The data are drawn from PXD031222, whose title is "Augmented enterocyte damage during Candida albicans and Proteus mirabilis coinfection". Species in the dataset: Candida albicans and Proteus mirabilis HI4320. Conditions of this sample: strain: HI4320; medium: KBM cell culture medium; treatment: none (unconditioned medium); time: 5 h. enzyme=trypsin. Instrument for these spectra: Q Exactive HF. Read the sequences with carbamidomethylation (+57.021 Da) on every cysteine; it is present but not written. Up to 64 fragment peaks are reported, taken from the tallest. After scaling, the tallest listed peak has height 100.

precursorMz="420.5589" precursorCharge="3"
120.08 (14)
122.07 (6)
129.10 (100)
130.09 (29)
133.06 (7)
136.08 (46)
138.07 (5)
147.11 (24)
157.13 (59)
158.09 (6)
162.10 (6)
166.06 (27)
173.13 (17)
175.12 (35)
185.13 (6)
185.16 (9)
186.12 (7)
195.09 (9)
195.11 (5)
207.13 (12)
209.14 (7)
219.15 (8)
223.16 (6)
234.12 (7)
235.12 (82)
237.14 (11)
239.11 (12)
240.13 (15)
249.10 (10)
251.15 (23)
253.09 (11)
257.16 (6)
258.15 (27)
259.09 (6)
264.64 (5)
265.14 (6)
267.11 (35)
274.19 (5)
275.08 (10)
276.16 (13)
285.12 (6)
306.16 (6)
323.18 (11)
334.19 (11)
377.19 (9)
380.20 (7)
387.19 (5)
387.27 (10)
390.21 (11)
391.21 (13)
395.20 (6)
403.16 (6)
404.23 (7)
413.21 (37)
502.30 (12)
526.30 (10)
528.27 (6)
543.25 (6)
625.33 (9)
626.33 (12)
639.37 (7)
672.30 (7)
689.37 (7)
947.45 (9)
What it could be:
* AIKEEYLHEK: high, 99%
Theoretical neutral mass: 1258.6558 Da
Error: -0.7 ppm
Explained intensity: 40%
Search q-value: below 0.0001
Protein's organism: Proteus mirabilis
Neutral mass: 1258.655 Da
Fragment annotation:
- y1-H2O, 129.10
- y1-NH3, 130.09
- imm. Y, 136.08
- y1, 147.11
- a2, 157.13
- b2, 185.13
- y2-H2O, 258.15
- y2, 276.16
- int KEE, 387.19
- y3-H2O, 395.20
- y3, 413.21
- y4, 526.30
- int EYLH, 543.25
- y5, 689.37
- y7, 947.45